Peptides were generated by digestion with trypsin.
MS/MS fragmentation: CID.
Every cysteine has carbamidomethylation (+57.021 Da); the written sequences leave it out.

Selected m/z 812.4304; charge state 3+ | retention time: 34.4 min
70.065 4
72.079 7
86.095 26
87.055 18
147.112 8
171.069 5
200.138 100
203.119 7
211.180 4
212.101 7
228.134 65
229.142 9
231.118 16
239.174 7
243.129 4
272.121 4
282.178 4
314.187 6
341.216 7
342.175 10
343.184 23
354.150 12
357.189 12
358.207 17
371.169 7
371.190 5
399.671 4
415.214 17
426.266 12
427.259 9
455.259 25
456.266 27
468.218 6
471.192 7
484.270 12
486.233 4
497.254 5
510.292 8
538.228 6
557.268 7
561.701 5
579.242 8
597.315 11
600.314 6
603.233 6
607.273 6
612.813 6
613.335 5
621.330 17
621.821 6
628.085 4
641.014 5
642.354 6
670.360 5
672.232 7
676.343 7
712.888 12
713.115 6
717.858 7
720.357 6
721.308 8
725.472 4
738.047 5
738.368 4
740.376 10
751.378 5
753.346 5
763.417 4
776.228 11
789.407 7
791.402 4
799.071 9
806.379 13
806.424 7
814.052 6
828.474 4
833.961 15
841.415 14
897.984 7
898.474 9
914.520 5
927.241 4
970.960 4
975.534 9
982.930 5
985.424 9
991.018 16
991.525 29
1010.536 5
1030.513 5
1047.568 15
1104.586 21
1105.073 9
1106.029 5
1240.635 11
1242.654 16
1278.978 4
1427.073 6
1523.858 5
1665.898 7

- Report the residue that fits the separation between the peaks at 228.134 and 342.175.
  The gap comes to 114.041. The residue that fits is asparagine (N), residue mass 114.043.

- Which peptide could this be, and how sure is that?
  1. NLNIWEAAVALPLAFHSVMPNK [99%]

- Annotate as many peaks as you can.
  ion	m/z
immonium P	70.065
immonium V	72.079
immonium L/I	86.095
a1+	87.055
y1+	147.112
a2+	200.138
b2+	228.134
int EAA	272.121
int ALP	282.178
a3+	314.187
int LNI	341.216
b3+	342.175
y3+	358.207
int EAAV	371.190
b4+	455.259
y13++	712.888
b6-NH3+	753.346
precursor-H2O+++	806.424
b7+	841.415
y17++	897.984
y18++	991.018
y18++ 13C	991.525
y9+	1030.513
y19++	1047.568
y20++	1104.586
y11+	1240.635
y14+	1523.858
y16+	1665.898

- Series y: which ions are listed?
  y1, y3, y9, y11, y13, y14, y16, y17, y18, y19 and y20.

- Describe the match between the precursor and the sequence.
  Taking 812.4350 as the calculated m/z, the error equals -5.6 ppm.

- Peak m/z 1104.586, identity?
  Peak at m/z 1104.586, assigned y20++: the last 20 residues (NIWEAAVALPLAFHSVMPNK), charge 2+.

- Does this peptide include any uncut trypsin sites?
  Zero.